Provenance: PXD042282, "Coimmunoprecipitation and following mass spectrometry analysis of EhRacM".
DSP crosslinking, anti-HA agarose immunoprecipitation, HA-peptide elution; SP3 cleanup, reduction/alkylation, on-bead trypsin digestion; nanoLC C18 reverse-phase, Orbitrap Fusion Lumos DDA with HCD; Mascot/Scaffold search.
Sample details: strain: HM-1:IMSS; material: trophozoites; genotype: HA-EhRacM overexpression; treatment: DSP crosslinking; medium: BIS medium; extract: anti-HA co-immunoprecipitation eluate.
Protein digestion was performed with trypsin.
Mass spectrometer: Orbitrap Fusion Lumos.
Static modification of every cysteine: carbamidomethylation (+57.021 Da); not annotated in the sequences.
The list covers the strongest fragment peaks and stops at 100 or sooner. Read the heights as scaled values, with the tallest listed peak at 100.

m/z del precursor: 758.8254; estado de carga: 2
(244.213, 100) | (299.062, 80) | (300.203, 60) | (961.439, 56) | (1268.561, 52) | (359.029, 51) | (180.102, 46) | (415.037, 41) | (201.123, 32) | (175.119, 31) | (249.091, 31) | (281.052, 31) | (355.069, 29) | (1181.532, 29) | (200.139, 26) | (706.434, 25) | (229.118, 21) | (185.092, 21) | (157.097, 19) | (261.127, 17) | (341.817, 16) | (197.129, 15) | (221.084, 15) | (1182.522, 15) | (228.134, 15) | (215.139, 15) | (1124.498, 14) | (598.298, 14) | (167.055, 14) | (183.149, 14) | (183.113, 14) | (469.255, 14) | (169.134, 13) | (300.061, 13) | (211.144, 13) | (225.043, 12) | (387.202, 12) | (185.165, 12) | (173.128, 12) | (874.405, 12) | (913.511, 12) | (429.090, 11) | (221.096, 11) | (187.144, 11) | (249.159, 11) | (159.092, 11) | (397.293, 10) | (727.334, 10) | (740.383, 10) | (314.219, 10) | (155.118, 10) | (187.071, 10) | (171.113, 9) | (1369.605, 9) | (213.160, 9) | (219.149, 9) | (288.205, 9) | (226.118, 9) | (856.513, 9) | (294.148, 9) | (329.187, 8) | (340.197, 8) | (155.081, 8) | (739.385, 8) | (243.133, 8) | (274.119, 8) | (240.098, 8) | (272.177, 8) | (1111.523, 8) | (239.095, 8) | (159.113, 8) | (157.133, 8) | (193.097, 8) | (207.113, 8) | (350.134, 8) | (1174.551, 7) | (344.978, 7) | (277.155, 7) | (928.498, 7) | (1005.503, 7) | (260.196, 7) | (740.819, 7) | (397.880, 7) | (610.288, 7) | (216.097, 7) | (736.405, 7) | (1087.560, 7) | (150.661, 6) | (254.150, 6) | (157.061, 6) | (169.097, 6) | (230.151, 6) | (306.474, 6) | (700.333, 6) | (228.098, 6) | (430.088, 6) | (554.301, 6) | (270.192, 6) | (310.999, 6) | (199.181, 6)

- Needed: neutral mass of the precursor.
  Applying (m/z − 1.00728) × 2 yields 1515.636 Da.

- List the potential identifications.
  M[+15.9949]TSGYSFEEFFR 0.99

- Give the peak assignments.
  * 175.119 = y1
* 469.255 = y3
* 598.298 = y4
* 727.334 = y5
* 874.405 = y6
* 961.439 = y7
* 1124.498 = y8
* 1181.532 = y9
* 1268.561 = y10
* 1369.605 = y11
* 249.091 = b2
* 185.092 = b2-CH4SO
* 221.096 = a2

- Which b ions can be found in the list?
  b2.

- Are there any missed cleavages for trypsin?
  No, none.

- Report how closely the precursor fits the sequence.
  Computed m/z 758.8243, giving +1.5 ppm error.